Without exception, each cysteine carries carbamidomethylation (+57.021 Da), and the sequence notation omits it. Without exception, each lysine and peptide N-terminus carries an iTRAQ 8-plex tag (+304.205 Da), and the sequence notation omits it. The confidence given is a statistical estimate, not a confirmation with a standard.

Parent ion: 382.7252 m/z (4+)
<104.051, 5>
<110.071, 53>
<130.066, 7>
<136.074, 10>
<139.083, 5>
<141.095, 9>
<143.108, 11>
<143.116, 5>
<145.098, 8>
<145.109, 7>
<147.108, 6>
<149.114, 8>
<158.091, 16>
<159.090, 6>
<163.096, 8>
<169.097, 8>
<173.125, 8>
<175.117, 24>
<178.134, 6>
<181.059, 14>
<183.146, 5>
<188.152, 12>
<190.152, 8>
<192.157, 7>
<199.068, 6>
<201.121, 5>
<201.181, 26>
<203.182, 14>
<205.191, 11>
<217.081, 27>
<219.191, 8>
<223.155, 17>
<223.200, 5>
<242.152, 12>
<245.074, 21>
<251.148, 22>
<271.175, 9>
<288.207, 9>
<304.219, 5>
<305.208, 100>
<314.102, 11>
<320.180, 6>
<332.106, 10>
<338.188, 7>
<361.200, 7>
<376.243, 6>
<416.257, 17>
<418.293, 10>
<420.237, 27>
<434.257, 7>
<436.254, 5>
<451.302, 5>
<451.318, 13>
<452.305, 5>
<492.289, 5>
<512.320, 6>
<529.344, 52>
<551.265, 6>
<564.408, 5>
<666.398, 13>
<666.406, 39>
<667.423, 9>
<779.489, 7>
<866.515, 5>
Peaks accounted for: y1 175.117, y2 288.207, y3 416.257, y4 529.344, y5 666.406, y6 779.489, y7 866.515, b1 418.293, y1-NH3 158.091, y2-NH3 271.175, y4-NH3 512.320, int DES 332.106, int IHLQ 492.289, imm(H) 110.071
Matches: {"IDESIHLQLR": "99%"}
Mods: only the fixed ones
Chemical formula: C60[13C]7H114N19[15N]O20
Mass error: -0.4 ppm
Bond coverage: 8 of 9
Protein: Eukaryotic translation initiation factor 3 subunit L (EIF3L, A0ABI8A5A2)
Species: Felis catus
Order not shown by the fragments: D2-E3

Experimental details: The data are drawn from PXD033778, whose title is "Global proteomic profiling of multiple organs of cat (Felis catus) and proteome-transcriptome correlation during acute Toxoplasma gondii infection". Species of origin: Felis catus. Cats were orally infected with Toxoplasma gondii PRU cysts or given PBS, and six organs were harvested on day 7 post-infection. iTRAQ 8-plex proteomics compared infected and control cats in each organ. Sample details: time: 7 days post-infection. Peptides were generated by digestion with trypsin. The instrument used was TripleTOF 5600.